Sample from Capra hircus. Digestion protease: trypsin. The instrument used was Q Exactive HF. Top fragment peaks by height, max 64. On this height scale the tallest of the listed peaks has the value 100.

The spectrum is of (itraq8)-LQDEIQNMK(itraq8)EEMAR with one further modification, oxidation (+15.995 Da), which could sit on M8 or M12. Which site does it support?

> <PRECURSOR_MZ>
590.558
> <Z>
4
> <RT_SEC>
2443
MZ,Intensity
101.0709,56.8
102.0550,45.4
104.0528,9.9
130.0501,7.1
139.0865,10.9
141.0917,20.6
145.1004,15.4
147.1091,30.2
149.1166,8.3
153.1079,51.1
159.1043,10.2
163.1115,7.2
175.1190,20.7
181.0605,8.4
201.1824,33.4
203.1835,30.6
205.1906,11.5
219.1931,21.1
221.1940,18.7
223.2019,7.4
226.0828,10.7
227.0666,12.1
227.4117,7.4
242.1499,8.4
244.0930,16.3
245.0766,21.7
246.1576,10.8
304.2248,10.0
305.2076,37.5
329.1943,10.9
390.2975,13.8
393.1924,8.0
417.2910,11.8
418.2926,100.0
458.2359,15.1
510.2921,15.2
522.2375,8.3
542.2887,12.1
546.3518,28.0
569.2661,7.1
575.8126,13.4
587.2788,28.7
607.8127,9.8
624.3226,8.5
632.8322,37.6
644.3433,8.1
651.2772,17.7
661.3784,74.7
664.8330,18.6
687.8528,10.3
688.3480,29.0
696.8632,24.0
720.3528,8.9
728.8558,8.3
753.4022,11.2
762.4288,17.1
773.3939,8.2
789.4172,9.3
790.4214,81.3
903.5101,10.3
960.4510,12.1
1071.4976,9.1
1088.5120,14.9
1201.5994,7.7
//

The observation of y4 at 522.2375, y6 2+ at 542.2887 and y5 at 651.2772 is consistent with M12 and inconsistent with M8. The modified site is M12, giving (itraq8)-LQDEIQNMK(itraq8)EEM(ox)AR.

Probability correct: 0.99
Marked peaks: y1 at 175.12, y2 at 246.16, y3 at 393.19, y4 at 522.24, y5 at 651.28, y6 2+ at 542.29, y7 2+ at 607.81, y8 2+ at 664.83, y9 2+ at 728.86, b1 at 418.29, b2 at 546.35, b3 at 661.38, b4 at 790.42, b5 at 903.51, y3-CH4SO at 329.19, y4-CH4SO at 458.24, y5-CH4SO at 587.28, y6-CH4SO 2+ at 510.29, y7-CH4SO 2+ at 575.81, y8-CH4SO 2+ at 632.83, y9-CH4SO 2+ at 696.86, y9-NH3 2+ at 720.35, b3-NH3 at 644.34, b4-NH3 at 773.39, a1 at 390.30, a4 at 762.43, imm(Q) at 101.07, imm(E) at 102.06, imm(M) at 104.05